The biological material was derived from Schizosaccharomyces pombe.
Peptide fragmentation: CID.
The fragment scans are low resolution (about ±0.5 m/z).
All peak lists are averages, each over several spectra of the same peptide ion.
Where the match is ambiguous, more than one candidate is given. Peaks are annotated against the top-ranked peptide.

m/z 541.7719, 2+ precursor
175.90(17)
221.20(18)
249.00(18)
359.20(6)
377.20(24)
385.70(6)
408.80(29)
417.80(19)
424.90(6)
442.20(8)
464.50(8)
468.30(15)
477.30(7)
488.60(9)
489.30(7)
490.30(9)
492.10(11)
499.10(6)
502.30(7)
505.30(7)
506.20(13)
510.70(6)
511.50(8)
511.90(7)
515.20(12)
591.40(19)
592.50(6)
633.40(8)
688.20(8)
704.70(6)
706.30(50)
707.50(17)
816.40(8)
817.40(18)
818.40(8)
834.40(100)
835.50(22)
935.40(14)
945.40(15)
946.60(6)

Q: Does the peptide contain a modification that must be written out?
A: No, none.

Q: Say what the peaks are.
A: y7 834.40, y6 706.30, y7-18^2 408.80, y3 or b3 377.20, y7 isotope 835.50, y5 591.40, y7^2 417.80, a2 221.20, b2 249.00, y7-17 817.40, y8^2 468.30, y8 935.40, b4 492.10, y4 490.30, y7-18 816.40, y7-17 isotope 818.40, y5 isotope 592.50

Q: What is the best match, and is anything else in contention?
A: FTQDTITEK, confident

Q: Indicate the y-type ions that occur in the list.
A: y4, y5, y6, y7 and y8.

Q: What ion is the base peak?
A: mz=834.40; ion=y7; description=the last 7 residues (QDTITEK), charge 1+